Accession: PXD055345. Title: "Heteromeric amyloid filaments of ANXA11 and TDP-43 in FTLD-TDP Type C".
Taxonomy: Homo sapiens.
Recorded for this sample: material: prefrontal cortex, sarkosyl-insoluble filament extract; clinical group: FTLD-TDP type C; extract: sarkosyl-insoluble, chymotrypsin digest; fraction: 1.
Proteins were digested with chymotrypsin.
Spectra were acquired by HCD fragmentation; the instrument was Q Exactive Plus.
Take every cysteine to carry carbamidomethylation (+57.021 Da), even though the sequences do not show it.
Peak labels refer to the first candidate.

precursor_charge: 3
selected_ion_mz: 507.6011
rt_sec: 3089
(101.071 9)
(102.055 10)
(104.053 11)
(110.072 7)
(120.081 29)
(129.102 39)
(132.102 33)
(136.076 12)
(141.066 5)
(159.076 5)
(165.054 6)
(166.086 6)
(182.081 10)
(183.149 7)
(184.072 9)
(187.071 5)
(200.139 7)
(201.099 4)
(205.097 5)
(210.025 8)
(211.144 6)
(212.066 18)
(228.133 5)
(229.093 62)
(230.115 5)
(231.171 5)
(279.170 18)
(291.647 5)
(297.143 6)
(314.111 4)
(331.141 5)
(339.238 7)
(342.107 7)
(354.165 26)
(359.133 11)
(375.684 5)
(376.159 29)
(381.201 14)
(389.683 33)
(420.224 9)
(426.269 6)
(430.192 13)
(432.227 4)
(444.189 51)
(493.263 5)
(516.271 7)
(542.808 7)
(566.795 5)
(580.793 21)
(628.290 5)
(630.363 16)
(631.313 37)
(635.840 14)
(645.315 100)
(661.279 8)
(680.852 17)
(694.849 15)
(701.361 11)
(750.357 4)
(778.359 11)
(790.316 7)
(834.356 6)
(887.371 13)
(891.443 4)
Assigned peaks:
205.097 → y1
420.224 → y3
630.363 → y5
381.201 → b3
297.143 → b5(2+)
354.165 → b6(2+)
778.359 → b7
389.683 → b7(2+)
891.443 → b8
110.072 → imm H
Peptide candidates:
1. RSHPDNAIPIKSW, 90%
Elemental formula: C68H105N21O19; Precursor error: -5.3 ppm; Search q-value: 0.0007; Protein match: CTD nuclear envelope phosphatase 1 (CTDNEP1, O95476); Taxon: Homo sapiens